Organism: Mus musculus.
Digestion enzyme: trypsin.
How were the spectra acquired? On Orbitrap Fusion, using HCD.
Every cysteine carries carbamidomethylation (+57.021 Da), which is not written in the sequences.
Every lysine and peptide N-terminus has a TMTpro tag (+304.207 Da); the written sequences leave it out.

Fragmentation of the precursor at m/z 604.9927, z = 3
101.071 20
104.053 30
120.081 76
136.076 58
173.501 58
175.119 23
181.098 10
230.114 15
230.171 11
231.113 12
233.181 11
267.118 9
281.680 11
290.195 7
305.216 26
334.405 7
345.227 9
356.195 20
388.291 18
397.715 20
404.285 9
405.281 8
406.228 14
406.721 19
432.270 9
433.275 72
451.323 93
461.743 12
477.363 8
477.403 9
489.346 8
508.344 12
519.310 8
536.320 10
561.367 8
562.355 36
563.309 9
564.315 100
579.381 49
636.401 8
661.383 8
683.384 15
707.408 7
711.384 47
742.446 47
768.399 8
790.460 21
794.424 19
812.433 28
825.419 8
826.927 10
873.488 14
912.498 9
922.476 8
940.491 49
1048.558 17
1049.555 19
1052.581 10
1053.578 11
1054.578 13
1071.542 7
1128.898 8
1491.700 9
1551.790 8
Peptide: QMFTQMYQK 99%
Mods: only the fixed ones; Calculated monoisotopic mass: 1811.9559 Da; Matched intensity: 64%; Protein: Annexin A7 (Anxa7, Q07076); Position in protein: 431-439; Stretches of unproven order: none
Peak assignments:
101.071 immonium Q
104.053 immonium M
120.081 immonium F
136.076 immonium Y
230.114 internal TQ
281.680 y2-NH3²⁺
290.195 y2²⁺
305.216 cleaved tag
405.281 a1
433.275 b1
451.323 y1
536.320 a2
561.367 y2-H2O
562.355 y2-NH3
564.315 b2
579.381 y2
683.384 a3
711.384 b3
742.446 y3
794.424 b4-H2O
812.433 b4
873.488 y4
912.498 a5
922.476 b5-H2O
940.491 b5
1071.542 b6